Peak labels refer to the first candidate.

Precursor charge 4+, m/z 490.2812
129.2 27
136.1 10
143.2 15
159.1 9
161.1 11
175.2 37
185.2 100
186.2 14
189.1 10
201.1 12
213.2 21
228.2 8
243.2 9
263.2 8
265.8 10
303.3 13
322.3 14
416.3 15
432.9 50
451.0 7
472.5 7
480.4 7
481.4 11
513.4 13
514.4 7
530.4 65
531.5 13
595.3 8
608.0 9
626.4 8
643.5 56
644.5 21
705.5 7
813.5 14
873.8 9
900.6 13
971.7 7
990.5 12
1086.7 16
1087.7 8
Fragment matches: y(1) (175.2) | y(2) (303.3) | y(3) (416.3) | y(4) (530.4) | y(4) 2+ (265.8) | y(5) (643.5) | y(7) (813.5) | y(8) (900.6) | y(8) 2+ (451.0) | y(9) (971.7) | y(10) (1086.7) | y(11) 2+ (608.0) | y(16) 2+ (873.8) | b(2) (213.2) | b(4) 2+ (201.1) | b(17) 3+ (595.3) | y(4)-NH3 (513.4) | a(2) (185.2) | y(5) 2+ or b(6) 2+ (322.3) | y(4) M+1 (531.5) | y(5) M+1 (644.5) | y(10) M+1 (1087.7)
Possible sequences:
- LVSTNQTKDASGIINIKR (confident, 99%)
Modified residues: none
Molecular formula: C83H148N26O28
Precursor mass error: +0.0 ppm
Precursor neutral mass: 1957.096 Da
Residues the ladder does not order: L1-V2, S3-T4, N5-T7, G12-I13

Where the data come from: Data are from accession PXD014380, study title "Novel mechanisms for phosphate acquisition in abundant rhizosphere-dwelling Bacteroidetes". The specimen is from Flavobacterium sp. 316. Experimental condition: strain: DSM2064 (UW101); treatment: phosphate replete; dose: 1.4 mM KH2PO4; medium: Minimal A medium with glucose. Proteins were digested with trypsin. Spectrometer: Orbitrap Fusion ETD. MS2 resolution: low (0.5 m/z tolerance).